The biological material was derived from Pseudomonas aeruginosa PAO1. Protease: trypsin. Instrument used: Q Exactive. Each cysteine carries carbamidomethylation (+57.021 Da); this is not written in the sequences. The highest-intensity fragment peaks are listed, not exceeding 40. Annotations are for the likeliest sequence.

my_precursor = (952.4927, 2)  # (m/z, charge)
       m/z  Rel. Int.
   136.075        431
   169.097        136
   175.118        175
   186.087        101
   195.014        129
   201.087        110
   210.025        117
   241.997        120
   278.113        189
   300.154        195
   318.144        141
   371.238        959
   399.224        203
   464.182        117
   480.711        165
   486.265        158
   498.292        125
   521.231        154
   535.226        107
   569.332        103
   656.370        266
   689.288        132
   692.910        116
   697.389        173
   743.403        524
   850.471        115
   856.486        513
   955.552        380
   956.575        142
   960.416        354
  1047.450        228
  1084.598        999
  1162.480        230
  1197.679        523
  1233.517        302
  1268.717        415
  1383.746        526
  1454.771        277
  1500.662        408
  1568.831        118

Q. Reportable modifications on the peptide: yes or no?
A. Negative.

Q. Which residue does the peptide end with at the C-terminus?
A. R = arginine.

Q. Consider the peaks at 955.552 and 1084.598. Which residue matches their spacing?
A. A gap of 129.046 fits glutamate (E), residue mass 129.043.

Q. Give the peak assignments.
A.
- 136.075: imm Y
- 175.118: y1
- 186.087: internal NA
- 278.113: internal YN
- 300.154: internal DAI
- 318.144: b3-H2O
- 371.238: y3
- 486.265: y4
- 521.231: b5
- 656.370: y6
- 689.288: b7-H2O
- 743.403: y7
- 856.486: y8
- 955.552: y9
- 1084.598: y10
- 1197.679: y11
- 1268.717: y12
- 1383.746: y13
- 1454.771: y14
- 1568.831: y15

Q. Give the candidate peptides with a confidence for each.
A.
1) ATYNADAIEVLSGLDPVR (99%)

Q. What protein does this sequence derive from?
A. DNA topoisomerase 4 subunit B (parE, Q9HUJ8), residues 2 to 19.

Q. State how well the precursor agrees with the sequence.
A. Compared with the calculated m/z (952.4916), the error amounts to +1.1 ppm.